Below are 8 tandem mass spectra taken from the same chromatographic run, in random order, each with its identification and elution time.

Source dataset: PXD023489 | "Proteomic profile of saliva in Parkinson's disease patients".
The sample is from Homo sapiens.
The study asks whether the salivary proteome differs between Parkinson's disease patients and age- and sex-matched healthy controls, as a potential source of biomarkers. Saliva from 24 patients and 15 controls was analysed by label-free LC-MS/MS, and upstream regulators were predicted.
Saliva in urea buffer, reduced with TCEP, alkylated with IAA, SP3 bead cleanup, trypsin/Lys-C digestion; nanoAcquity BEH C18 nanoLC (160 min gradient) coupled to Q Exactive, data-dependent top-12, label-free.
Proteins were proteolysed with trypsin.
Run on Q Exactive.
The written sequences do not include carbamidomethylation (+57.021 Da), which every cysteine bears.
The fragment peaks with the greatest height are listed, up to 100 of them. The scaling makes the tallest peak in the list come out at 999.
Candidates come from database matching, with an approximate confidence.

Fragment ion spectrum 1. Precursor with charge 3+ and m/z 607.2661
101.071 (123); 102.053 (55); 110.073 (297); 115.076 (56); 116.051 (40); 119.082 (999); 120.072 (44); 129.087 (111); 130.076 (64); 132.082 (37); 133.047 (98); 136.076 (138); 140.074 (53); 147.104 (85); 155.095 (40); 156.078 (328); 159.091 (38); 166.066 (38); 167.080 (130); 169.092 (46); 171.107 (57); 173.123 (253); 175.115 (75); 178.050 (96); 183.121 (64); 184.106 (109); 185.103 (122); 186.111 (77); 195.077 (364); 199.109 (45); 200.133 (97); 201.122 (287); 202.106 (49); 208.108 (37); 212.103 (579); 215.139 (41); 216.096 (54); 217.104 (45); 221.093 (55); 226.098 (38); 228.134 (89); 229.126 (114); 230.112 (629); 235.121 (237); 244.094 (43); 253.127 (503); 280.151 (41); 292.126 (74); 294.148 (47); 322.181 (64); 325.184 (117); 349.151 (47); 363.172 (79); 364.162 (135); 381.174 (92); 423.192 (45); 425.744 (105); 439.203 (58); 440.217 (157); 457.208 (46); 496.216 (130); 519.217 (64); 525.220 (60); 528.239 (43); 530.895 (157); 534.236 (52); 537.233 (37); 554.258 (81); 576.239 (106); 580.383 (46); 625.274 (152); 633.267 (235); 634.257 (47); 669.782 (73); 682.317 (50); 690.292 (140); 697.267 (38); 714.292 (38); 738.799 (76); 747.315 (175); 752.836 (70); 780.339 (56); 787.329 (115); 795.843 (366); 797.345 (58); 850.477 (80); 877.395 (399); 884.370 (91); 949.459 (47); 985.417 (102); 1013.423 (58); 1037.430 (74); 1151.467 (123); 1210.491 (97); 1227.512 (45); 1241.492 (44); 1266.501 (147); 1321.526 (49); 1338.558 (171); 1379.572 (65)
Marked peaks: 156.078 = y1, 253.127 = y2, 496.216 = y4, 633.267 = y5, 780.339 = y6, 877.395 = y7, 439.203 = y7^2, 1037.430 = y8, 519.217 = y8^2, 1151.467 = y9, 576.239 = y9^2, 1266.501 = y10, 1379.572 = y11, 690.292 = y11^2, 747.315 = y12^2, 795.843 = y13^2, 530.895 = y13^3, 230.112 = b2, 235.121 = y2-18, 364.162 = y3-17, 738.799 = y12-17^2, 787.329 = y13-17^2, 212.103 = b2-18, 423.192 = b4-18, 440.217 = PNLD internal, 554.258 = PNLDN internal, 625.274 = PFHDQ internal, 714.292 = PNLDNC internal, 101.071 = immonium Q, 110.073 = immonium H
Plausible peptides:
1) TQPNLDNCPFHDQPH (confidence 99%)
Elution time: 53.8 minutes

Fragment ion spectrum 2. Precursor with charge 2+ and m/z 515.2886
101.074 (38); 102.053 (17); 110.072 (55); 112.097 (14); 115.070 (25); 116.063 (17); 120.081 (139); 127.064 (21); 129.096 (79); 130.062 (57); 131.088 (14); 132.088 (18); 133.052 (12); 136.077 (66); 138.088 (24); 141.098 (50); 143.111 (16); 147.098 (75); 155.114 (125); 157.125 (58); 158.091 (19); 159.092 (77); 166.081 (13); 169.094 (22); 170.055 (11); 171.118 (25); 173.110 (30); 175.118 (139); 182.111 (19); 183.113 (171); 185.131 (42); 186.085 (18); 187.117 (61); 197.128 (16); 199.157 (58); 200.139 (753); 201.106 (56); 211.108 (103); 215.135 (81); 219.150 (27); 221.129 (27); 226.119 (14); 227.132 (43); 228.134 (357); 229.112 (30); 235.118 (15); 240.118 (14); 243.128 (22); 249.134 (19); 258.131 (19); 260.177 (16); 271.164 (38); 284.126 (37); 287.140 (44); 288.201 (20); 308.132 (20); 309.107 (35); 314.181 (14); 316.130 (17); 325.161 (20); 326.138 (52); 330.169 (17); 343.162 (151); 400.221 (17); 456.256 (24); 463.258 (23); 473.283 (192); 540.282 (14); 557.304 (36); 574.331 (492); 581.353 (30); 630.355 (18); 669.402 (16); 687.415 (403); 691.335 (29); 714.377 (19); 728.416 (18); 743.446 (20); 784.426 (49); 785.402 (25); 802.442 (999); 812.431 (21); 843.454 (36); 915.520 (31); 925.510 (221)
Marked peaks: 175.118 = y1, 288.201 = y2, 473.283 = y4, 574.331 = y5, 687.415 = y6, 802.442 = y7, 915.520 = y8, 228.134 = b2, 343.162 = b3, 158.091 = y1-17, 456.256 = y4-17, 557.304 = y5-17, 669.402 = y6-18, 784.426 = y7-18, 211.108 = b2-17, 326.138 = b3-17, 200.139 = a2, 330.169 = DIT internal, 400.221 = ITGQ internal
Plausible peptides:
1) NLDITGQLR (confidence 99%)
Elution time: 72.0 minutes

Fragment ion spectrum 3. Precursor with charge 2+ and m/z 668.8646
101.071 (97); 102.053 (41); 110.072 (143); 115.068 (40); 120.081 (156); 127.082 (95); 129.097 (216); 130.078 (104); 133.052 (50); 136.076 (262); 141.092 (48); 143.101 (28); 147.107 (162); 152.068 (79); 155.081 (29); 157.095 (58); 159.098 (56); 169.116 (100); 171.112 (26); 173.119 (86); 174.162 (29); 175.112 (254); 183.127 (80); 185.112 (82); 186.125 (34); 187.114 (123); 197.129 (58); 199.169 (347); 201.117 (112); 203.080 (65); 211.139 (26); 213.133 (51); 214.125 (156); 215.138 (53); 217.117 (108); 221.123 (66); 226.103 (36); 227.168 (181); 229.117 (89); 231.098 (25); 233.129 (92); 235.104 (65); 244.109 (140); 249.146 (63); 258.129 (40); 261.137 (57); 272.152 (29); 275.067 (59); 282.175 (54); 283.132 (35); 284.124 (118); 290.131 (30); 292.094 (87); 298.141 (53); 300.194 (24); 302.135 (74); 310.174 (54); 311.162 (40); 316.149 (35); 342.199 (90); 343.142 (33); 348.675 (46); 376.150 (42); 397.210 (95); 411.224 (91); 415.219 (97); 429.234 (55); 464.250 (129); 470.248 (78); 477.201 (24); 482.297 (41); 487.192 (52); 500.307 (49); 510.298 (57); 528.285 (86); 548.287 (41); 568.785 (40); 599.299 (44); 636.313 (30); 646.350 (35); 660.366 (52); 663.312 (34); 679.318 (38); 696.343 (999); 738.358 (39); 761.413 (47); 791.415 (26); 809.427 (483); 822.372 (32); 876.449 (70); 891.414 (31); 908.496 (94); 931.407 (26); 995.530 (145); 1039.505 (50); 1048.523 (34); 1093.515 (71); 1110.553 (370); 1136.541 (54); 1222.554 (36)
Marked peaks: 470.248 = y4, 696.343 = y6, 348.675 = y6^2, 809.427 = y7, 908.496 = y8, 995.530 = y9, 1110.553 = y10, 342.199 = b3, 429.234 = b4, 679.318 = y6-17, 791.415 = y7-18, 411.224 = b4-18, 510.298 = b5-18, 284.124 = DSV-18 internal, 298.141 = LDS-18 internal, 300.194 = SVL internal, 302.135 = DSV internal, 316.149 = LDS internal, 415.219 = LDSV internal, 110.072 = immonium H
Plausible peptides:
1) LLDSVLPESAHR (confidence 99%)
Elution time: 72.2 minutes

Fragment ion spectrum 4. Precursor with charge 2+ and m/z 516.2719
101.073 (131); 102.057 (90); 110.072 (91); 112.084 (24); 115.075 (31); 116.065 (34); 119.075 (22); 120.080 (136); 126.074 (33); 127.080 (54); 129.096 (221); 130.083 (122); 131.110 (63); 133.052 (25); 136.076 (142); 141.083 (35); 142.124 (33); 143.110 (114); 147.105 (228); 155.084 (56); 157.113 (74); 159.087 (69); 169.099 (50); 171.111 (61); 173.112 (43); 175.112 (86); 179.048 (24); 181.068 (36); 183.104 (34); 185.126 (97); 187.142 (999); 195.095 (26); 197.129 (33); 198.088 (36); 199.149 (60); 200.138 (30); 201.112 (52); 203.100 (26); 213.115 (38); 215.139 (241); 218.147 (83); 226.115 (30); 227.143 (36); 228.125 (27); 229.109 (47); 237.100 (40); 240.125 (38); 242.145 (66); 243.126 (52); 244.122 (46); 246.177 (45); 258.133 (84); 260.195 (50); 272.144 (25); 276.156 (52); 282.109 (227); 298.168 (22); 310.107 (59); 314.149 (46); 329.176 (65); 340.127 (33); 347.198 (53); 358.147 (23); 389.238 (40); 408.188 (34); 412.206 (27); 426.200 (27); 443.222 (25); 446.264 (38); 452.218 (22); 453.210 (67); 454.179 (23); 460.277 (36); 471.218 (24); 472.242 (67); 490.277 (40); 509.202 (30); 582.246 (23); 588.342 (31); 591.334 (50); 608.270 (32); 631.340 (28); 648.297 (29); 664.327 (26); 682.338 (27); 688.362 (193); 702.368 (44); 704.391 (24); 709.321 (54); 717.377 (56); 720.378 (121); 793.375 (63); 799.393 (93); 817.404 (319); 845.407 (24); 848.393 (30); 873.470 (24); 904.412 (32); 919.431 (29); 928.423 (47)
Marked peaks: 218.147 = y2, 460.277 = y4, 631.340 = y6, 688.362 = y7, 817.404 = y8, 215.139 = b2, 200.138 = y2-18, 799.393 = y8-18, 197.129 = b2-18, 187.142 = a2
Plausible peptides:
1) TLEGGNLEAK (confidence 99%)
Elution time: 30.5 minutes

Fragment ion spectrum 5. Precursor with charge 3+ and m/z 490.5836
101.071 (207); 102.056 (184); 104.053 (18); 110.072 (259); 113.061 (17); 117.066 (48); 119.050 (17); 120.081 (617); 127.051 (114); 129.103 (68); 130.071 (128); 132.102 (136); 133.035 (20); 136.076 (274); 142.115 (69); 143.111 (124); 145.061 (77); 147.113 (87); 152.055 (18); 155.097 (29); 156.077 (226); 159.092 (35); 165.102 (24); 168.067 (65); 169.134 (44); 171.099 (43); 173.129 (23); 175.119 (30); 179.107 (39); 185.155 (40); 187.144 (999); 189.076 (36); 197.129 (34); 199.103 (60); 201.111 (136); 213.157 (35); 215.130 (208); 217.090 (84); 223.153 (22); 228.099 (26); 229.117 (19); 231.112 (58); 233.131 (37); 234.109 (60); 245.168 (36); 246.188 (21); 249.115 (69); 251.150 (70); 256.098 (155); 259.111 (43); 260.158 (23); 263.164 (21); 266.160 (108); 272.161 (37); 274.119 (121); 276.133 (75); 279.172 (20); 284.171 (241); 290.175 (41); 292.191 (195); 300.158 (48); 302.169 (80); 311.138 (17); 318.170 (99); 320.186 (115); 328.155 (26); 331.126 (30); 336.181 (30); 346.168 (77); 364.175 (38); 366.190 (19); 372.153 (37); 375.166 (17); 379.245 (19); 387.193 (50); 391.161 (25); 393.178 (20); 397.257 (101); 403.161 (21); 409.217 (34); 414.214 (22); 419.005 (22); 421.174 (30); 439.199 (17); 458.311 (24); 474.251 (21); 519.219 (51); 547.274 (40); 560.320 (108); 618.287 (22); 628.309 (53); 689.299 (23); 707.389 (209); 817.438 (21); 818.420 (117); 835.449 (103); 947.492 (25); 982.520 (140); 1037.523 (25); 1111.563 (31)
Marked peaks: 147.113 = y1, 284.171 = y2, 397.257 = y3, 560.320 = y4, 707.389 = y5, 835.449 = y6, 982.520 = y7, 1111.563 = y8, 628.309 = y10^2, 272.161 = b3, 129.103 = y1-18, 266.160 = y2-18, 379.245 = y3-18, 818.420 = y6-17, 547.274 = y8-18^2, 197.129 = b2-18, 187.144 = a2, 117.066 = GS-28 internal, 127.051 = GS-18 internal, 145.061 = GS internal, 251.150 = LH internal, 276.133 = FQ internal, 311.138 = FY internal, 414.214 = YLH internal, 421.174 = GSEF internal, 439.199 = QFY internal, 101.071 = immonium Q, 102.056 = immonium E, 110.072 = immonium H, 120.081 = immonium F, 136.076 = immonium Y
Plausible peptides:
1) TLGSEFQFYLHK (confidence 99%)
Elution time: 119.2 minutes

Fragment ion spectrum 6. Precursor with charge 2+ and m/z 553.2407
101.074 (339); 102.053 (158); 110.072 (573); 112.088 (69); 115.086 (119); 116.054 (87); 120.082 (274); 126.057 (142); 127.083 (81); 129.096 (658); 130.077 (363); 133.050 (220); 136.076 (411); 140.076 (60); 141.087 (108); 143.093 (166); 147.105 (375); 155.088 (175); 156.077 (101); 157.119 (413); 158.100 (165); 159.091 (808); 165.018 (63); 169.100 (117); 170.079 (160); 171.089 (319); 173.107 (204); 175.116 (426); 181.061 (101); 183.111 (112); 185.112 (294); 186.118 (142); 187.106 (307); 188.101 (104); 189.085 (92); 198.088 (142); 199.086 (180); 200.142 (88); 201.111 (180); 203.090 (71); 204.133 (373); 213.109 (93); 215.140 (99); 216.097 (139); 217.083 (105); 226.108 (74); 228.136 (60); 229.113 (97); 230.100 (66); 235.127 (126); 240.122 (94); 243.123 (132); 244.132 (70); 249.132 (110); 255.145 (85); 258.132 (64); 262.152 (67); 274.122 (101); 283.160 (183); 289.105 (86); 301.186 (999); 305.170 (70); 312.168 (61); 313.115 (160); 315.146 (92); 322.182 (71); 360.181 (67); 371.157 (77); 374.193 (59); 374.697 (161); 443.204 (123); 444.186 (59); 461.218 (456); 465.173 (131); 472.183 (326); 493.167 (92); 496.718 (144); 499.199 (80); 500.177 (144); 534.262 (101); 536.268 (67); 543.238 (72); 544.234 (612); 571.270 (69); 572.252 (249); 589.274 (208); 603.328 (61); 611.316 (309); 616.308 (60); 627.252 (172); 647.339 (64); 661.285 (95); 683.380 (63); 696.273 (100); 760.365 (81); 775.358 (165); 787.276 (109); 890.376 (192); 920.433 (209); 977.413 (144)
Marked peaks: 204.133 = y2, 301.186 = y3, 461.218 = y4, 589.274 = y5, 775.358 = y6, 890.376 = y7, 977.413 = y8, 216.097 = b2, 187.106 = y2-17, 443.204 = y4-18, 444.186 = y4-17, 572.252 = y5-17, 198.088 = b2-18, 313.115 = b3-18, 500.177 = b4-17, 627.252 = b5-18, 787.276 = b6-18, 188.101 = a2, 544.234 = precursor-18^2, 159.091 = immonium W
Plausible peptides:
1) QSDWQCPGK (confidence 99%)
Elution time: 28.6 minutes

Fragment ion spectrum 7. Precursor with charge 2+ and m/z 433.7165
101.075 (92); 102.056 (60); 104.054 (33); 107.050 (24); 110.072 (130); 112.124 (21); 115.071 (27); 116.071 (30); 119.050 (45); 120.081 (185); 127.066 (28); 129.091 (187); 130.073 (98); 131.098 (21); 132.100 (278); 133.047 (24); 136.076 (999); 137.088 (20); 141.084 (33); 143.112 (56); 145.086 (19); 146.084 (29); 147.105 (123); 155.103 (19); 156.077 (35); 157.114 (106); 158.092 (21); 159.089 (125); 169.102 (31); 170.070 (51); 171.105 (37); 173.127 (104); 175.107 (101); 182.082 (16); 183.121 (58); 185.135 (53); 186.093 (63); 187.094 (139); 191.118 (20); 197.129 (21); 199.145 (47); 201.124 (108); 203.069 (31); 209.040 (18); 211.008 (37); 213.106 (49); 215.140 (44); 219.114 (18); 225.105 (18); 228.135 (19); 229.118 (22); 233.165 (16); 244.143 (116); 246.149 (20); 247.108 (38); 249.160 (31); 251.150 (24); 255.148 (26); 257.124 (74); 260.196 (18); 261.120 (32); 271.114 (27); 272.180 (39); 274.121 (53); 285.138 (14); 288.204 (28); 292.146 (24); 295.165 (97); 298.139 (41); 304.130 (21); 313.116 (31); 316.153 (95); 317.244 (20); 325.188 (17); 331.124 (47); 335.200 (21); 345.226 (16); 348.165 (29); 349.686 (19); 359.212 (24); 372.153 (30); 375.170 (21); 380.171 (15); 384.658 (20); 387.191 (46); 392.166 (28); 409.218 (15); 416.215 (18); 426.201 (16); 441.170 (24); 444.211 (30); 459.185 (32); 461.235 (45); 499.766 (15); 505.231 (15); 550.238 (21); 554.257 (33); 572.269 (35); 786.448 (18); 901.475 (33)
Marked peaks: 132.100 = y1, 295.165 = y2, 201.124 = b2, 316.153 = b3, 387.191 = b4, 444.211 = b5, 572.269 = b6, 298.139 = b3-18, 426.201 = b5-18, 554.257 = b6-18, 173.127 = a2, 416.215 = a5, 257.124 = AGQ internal, 331.124 = SDAG internal, 372.153 = DAGQ internal, 136.076 = immonium Y
Plausible peptides:
1) LSDAGQYL (confidence 98%)
Elution time: 69.3 minutes

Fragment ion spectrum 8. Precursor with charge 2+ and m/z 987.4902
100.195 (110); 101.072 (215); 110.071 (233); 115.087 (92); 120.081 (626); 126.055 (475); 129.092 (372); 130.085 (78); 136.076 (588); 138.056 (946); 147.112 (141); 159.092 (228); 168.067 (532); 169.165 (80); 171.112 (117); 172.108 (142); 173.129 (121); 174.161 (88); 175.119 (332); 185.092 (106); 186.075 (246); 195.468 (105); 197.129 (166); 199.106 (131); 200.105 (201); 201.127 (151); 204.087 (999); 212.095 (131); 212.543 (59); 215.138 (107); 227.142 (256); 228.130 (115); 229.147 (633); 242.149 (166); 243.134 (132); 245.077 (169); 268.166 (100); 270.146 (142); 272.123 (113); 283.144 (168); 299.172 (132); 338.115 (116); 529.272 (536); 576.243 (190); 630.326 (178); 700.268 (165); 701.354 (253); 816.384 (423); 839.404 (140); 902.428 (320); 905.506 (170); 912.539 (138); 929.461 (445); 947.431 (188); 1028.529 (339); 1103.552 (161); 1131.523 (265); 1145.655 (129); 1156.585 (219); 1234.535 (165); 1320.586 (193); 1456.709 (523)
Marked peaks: 175.119 = y1, 529.272 = y4, 630.326 = y5, 701.354 = y6, 816.384 = y7, 929.461 = y8, 1028.529 = y9, 1156.585 = y10, 1456.709 = y13, 902.428 = y16^2, 171.112 = b2, 268.166 = b3, 270.146 = ATP internal, 101.072 = immonium Q, 136.076 = immonium Y, 159.092 = immonium W
Plausible peptides:
1) LGPSYGGWQVLDATPQER (confidence 99%)
Elution time: 112.8 minutes